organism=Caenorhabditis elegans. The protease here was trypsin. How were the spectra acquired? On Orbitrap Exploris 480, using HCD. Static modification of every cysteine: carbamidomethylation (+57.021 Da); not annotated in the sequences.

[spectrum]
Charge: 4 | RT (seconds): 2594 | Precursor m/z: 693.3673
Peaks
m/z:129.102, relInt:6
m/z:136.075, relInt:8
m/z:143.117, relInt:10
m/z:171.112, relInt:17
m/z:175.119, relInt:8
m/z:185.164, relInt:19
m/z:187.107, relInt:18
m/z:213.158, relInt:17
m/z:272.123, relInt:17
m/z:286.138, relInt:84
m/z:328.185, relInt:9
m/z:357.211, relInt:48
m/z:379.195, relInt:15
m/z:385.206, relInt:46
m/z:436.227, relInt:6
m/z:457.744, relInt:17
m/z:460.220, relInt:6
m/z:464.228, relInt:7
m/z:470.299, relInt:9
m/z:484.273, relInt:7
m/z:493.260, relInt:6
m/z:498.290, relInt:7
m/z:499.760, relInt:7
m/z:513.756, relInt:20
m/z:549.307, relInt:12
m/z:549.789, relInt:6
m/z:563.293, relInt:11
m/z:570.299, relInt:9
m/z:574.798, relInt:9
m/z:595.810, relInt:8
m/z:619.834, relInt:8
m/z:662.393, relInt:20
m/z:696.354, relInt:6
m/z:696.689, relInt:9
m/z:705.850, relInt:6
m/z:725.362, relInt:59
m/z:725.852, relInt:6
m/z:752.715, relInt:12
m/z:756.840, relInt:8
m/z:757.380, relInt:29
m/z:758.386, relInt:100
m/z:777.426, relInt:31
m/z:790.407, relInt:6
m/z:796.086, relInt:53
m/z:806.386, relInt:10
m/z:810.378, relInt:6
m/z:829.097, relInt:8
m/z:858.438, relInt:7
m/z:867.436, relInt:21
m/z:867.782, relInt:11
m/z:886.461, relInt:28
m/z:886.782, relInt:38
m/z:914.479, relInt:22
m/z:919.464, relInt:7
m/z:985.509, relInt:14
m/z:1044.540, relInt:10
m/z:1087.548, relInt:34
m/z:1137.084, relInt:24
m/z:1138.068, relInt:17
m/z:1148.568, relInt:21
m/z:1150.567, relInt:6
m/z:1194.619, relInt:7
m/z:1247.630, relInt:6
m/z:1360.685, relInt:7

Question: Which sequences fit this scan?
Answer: LGDVIVSASRPHQYVYAHDLLFNR
Certainty: confident

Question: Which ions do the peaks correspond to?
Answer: 136.075 is immonium Y | 143.117 is a2 | 171.112 is b2 | 175.119 is y1 | 185.164 is internal-VI-CO | 187.107 is internal-VS | 213.158 is internal-VI | 272.123 is internal-GDV | 286.138 is b3 | 328.185 is internal-DVI | 357.211 is a4 | 385.206 is b4 | 436.227 is y3 | 457.744 is y7++ | 493.260 is y8++ | 498.290 is b5 | 549.307 is y4 | 574.798 is y9++ | 662.393 is y5 | 696.354 is y17+++ | 696.689 is y17+++ 13C | 705.850 is y11++ | 725.362 is y18+++ | 758.386 is y19+++ | 777.426 is y6 | 796.086 is y20+++ | 829.097 is y21+++ | 867.436 is y22+++ | 886.461 is y23+++ | 914.479 is y7 | 985.509 is y8 | 1087.548 is y18++ | 1137.084 is y19++ | 1148.568 is y9 | 1247.630 is y10

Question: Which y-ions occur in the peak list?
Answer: y1, y3, y4, y5, y6, y7, y8, y9, y10, y11, y17, y18, y19, y20, y21, y22 and y23.